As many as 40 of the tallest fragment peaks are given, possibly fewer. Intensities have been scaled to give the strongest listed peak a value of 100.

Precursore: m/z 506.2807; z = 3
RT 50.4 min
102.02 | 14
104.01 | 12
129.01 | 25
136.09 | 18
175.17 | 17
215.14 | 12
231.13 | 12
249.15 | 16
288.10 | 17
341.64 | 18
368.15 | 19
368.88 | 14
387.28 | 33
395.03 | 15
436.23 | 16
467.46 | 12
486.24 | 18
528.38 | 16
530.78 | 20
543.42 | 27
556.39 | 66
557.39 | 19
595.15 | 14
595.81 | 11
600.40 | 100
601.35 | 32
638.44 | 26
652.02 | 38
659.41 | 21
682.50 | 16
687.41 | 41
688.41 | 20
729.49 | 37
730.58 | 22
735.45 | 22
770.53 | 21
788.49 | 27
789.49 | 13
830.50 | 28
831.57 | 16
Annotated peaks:
600.40: y6
556.39: b5
687.41: b6
729.49: y7
387.28: y3
601.35: y6 iso1
830.50: y8
788.49: b7
543.42: y5
730.58: y7 iso1
659.41: a6
688.41: b6 iso1
557.39: b5 iso1
486.24: y4
175.17: y1
288.10: y2
528.38: a5
831.57: y8 iso1
395.03: b7^2+
789.49: b7 iso1
104.01: Imm-M
Candidate peptides:
1) RLQSAMTEGGVVLR | 99%
Modifications: none; Precursor error: +0.7 ppm; Matched intensity: 63%; Protein match: Large ribosomal subunit protein uL18m (MRPL18, Q9H0U6); Precursor neutral mass: 1515.820 Da; Order not shown by the fragments: R1-A5

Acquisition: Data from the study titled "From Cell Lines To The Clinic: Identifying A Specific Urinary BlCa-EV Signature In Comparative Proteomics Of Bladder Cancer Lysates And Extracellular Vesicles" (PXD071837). Material from Homo sapiens was analysed. Peptides were produced with trypsin as the protease. Instrument: Orbitrap Eclipse; fragmentation: HCD. Fragments were measured at unit resolution, so match them within 0.5 m/z.